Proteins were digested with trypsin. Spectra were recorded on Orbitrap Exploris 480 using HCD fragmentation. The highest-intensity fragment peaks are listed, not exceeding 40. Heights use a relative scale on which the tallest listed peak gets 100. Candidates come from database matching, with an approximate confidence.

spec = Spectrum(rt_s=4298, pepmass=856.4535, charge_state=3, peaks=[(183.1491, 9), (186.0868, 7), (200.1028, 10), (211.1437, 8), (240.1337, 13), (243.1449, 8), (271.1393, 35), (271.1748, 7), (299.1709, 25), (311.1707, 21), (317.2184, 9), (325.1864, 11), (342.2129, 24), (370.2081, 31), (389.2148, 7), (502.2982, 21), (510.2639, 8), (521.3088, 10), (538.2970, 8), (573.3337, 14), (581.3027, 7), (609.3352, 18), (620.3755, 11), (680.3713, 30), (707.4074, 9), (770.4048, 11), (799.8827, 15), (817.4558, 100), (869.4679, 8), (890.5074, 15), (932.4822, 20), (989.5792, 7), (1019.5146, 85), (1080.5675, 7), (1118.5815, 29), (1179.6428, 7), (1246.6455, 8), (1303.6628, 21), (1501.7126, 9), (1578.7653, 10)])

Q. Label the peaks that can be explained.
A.
317.2184	y3
502.2982	y5
573.3337	y6
817.4558	y8
932.4822	y9
1019.5146	y10
510.2639	y10^2
1118.5815	y11
1246.6455	y12
1303.6628	y13
1578.7653	y16
299.1709	b4
370.2081	b5
538.2970	b7
609.3352	b8
680.3713	b9
890.5074	b11
989.5792	b12
271.1748	a4
342.2129	a5
183.1491	internal PI-CO
186.0868	internal GQ
200.1028	internal AAG
211.1437	internal PI
240.1337	internal APA
271.1393	internal AAGA
311.1707	internal APAA
521.3088	internal PAAAPI

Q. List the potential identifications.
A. VAAGAPAAAPIVSSTGQVSDPFAGQGIK (almost certain)

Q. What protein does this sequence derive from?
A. Peptidase M23B (Pden_2729, A1B5L9), residues 118 to 145.

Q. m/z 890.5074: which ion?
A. That's b11 at m/z 890.5074, in other words the first 11 residues (VAAGAPAAAPI), charge 1+.

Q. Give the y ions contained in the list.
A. y3, y5, y6, y8, y9, y10, y11, y12, y13 and y16.